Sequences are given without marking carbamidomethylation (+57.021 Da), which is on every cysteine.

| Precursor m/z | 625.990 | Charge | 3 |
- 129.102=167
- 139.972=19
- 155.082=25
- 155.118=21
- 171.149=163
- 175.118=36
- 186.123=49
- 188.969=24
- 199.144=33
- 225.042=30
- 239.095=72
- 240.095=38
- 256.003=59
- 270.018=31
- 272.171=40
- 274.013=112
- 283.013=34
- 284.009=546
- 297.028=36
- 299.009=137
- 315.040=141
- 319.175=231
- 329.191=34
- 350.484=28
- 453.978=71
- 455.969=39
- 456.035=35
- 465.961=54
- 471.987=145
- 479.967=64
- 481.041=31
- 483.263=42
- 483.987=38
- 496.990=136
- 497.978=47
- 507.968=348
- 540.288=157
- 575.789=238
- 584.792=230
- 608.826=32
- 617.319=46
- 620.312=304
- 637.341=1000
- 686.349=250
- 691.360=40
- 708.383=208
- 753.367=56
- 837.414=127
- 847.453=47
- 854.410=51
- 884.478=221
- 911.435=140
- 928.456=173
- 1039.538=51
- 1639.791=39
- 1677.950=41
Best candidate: [Gln->pyro-Glu]-QELRGWTGKEAPGPNPR
Estimated confidence: firm, 99%
Formula: C82H126N26O25 | Monoisotopic mass: 1874.9387 Da | Explained intensity: 46% | Protein match: MTOR-associated protein MEAK7 (MEAK7, Q6P9B6) | Position in protein: 145-161 | Taxon: Homo sapiens | Neutral mass: 1874.948 Da
Assignments: 637.341 y6; 620.312 b11++; 575.789 b10-H2O++; 319.175 y6++; 584.792 b10++; 708.383 y7; 540.288 y5; 911.435 b8; 837.414 y8; 753.367 b6; 1039.538 b9; 854.410 b7; 186.123 internal-GK; 483.263 y4; 272.171 y2; 691.360 y7-NH3; 175.118 y1; 155.082 internal-PG

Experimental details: Sample origin: Homo sapiens. Enzyme used for proteolysis: trypsin. Peptides were fragmented with HCD.